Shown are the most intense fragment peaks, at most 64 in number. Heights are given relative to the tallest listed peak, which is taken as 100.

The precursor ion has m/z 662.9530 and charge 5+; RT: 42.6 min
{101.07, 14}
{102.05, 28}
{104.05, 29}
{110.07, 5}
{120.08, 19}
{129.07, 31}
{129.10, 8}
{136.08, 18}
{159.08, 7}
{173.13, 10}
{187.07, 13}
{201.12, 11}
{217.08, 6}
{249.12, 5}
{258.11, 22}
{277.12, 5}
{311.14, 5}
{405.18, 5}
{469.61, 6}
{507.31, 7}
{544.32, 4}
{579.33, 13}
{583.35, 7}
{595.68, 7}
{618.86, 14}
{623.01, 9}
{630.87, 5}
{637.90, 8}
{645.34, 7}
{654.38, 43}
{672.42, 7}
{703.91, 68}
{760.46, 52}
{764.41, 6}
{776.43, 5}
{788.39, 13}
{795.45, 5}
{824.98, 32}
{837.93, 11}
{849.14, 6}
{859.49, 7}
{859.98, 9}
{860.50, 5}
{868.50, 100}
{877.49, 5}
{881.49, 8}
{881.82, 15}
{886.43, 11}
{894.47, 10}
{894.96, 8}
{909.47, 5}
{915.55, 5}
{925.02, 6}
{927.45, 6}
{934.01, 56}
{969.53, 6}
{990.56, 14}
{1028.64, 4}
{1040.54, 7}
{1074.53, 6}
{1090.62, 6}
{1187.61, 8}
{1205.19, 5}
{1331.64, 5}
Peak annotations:
y(5) 672.42
y(7) +KD 915.55
y(8) +L 1028.64
y(9)++ +H 583.35
y(10)++ +A 618.86
y(11)++ +A 654.38
y(12)++ +V 703.91
y(12)+++ 469.61
y(13)++ +I 760.46
y(13)+++ 507.31
y(14)++ +E 824.98
y(15)++ +S 868.50
y(15)+++ 579.33
y(16)++ +M 934.01
y(16)+++ 623.01
y(17)++ +L 990.56
y(19)++ +SL 1090.62
y(22)+++ +HEV 849.14
y(23)+++ +P 881.49
y(25)+++ +YT 969.53
b(2) +AG 129.07
b(3) +E 258.11
b(4) +F 405.18
b(12) 1331.64
b(14)++ +LM 788.39
y(1)-H2O 129.10
y(15)-H2O++ 859.49
y(15)-NH3++ 859.98
y(16)-H2O++ 925.02
a(2) 101.07
int. GE-CO 159.08
int. SL-CO 173.13
int. GE 187.07
int. SL 201.12
int. SE 217.08
int. EF-CO 249.12
int. EF 277.12
int. FY 311.14
E immonium 102.05
M immonium 104.05
H immonium 110.07
F immonium 120.08
Y immonium 136.08
Proposed sequence: AGEFYTPHEVSLLMSEIVAAHLKDRQQIK, probability 99%
Calculated monoisotopic mass: 3309.7180 Da | Taxon: Akkermansia muciniphila | Order not fixed by the main ion series: A1-G2, Y5-T6, H8-V10, S11-L12, K23-D24, R25-K29

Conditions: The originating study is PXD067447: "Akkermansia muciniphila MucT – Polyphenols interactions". The sample comes from Akkermansia muciniphila ATCC BAA-835. Sample details: strain: MucT (ATCC BAA-835); material: cells; medium: basal medium; treatment: vehicle control; time: 21 h. The digestion used trypsin. Instrument: Orbitrap Exploris 480, HCD.